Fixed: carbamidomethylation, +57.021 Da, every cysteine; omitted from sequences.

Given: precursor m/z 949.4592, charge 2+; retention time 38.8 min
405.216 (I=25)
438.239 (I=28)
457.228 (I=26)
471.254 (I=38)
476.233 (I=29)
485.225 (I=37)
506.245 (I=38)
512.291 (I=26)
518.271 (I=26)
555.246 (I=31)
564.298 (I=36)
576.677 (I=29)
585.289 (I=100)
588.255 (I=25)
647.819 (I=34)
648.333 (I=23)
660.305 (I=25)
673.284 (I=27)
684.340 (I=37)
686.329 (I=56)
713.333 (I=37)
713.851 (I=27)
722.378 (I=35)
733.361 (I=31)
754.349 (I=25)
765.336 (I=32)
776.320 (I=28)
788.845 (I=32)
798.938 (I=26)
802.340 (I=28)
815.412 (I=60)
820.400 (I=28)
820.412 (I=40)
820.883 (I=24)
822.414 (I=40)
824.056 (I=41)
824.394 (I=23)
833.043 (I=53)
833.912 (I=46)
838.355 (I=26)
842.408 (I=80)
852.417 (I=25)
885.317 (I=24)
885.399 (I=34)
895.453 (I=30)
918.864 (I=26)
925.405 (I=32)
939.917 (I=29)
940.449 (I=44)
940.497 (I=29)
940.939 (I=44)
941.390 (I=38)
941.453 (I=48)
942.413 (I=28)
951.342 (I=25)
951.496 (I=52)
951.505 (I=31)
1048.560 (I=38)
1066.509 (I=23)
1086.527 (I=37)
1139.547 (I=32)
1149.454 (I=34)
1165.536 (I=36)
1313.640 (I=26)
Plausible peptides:
1) DVLEQTQTYSSEIQEK 90%
Modifications: none; Monoisotopic mass: 1896.8953 Da; Share of listed intensity explained: 22%; Protein match: Gelsolin-like domain-containing protein (NEF87_003151, A0ABY6HTX3); Location: 365-380; Neutral mass: 1896.904 Da; Residues the ladder does not order: D1-V2, L3-E4, Q7-Y9, S11-K16
Ions assigned: b4 at 457.228 | b5 at 585.289 | b6 at 686.329 | y6 at 733.361 | y7 at 820.400 | y14++ at 842.408 | precursor-H2O++ at 940.449 | precursor-NH3++ at 940.939 | y9-H2O at 1066.509 | b10 at 1165.536 | y11 at 1313.640

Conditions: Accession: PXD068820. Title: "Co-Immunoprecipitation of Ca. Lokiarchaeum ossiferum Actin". Source species: Candidatus Lokiarchaeum ossiferum. Enzyme used for proteolysis: trypsin. Measurements were performed with timsTOF HT as the instrument.